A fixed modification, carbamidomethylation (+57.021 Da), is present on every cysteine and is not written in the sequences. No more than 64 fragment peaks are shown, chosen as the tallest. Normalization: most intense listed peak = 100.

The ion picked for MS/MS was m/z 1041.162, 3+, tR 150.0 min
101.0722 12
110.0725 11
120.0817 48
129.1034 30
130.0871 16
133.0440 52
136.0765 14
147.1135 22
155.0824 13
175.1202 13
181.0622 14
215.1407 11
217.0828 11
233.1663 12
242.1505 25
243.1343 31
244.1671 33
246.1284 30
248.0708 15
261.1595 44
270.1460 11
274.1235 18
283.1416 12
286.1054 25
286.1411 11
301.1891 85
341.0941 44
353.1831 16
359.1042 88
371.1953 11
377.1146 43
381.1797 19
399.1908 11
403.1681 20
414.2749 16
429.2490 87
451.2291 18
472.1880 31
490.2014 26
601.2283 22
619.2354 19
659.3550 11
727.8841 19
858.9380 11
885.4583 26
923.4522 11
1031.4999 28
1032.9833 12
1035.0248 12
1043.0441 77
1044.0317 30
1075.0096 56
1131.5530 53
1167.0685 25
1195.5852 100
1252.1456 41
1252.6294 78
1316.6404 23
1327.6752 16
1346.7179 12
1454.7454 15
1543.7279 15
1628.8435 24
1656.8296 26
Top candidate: ESCLELGALSSEEFDQWVRPENMIGPK
P(correct): 99%
PTMs: only the fixed ones | Chemical formula: C135H209N35O46S2 | Calculated monoisotopic mass: 3120.4532 Da | Intensity explained: 63% | Source protein: fumarate hydratase (FOB64_001628, A0A8H6C4P0) | Residues: 462-488 | Species: Candida albicans | Order not shown by the fragments: E1-S2, S11-E12, F14-D15, Q16-R19, P20-E21, N22-M23
Annotated peaks: 147.1135: y(1), 244.1671: y(2), 301.1891: y(3), 414.2749: y(4), 659.3550: y(6), 885.4583: y(8), 1454.7454: y(12), 727.8841: y(12)++, 858.9380: y(14)++, 923.4522: y(15)++, 1031.4999: y(17)++, 1075.0096: y(18)++, 1131.5530: y(19)++, 1167.0685: y(20)++, 1195.5852: y(21)++, 1252.1456: y(22)++, 1316.6404: y(23)++, 217.0828: b(2), 377.1146: b(3), 490.2014: b(4), 619.2354: b(5), 129.1034: y(1)-H2O, 130.0871: y(1)-NH3, 359.1042: b(3)-H2O, 472.1880: b(4)-H2O, 601.2283: b(5)-H2O, 155.0824: internal-GP, 215.1407: internal-LE-CO, 242.1505: internal-LGA, 243.1343: internal-LE, 246.1284: internal-CL-CO, 248.0708: internal-SC, 274.1235: internal-CL, 371.1953: internal-ELGA, 403.1681: internal-CLE, 101.0722: Q immonium, 120.0817: F immonium, 133.0440: C(cam) immonium

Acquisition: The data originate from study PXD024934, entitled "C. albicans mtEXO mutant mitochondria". The sample is from Candida albicans. The study examines how loss of the main mitochondrial RNA-degrading complex (mtEXO) changes the mitochondrial proteome of Candida albicans. Proteins from mitochondria isolated from mutant and control strains were compared by LC-MS/MS. Conditions of this sample: material: isolated mitochondria; extract: FASP trypsin digest. Peptides were produced with trypsin as the protease. Spectra were acquired by HCD fragmentation; the instrument was LTQ Orbitrap Elite.